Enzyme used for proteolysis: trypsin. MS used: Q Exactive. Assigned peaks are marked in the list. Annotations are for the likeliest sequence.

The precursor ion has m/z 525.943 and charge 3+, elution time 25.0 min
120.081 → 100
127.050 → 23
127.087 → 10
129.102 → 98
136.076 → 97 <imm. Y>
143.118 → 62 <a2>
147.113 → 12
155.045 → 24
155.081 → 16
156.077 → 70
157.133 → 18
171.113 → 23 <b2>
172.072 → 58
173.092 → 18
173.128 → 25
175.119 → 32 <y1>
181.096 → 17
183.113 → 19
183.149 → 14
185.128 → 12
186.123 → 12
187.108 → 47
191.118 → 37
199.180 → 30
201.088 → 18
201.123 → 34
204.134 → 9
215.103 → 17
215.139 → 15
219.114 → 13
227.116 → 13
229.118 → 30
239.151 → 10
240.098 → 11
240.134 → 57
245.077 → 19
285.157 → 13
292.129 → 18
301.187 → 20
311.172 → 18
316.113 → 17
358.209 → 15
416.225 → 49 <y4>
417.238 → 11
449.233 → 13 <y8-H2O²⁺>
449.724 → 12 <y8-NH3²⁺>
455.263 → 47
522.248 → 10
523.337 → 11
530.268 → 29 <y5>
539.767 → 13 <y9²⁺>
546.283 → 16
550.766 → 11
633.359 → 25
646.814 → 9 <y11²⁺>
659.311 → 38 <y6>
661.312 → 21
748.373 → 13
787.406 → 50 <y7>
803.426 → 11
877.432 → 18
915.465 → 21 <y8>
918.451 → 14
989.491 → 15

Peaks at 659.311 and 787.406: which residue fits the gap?
Gap: 128.095 | Match: lysine (K) | Residue mass: 128.095

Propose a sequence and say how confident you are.
* GLIDVYQKENPGSR: very strong, 99%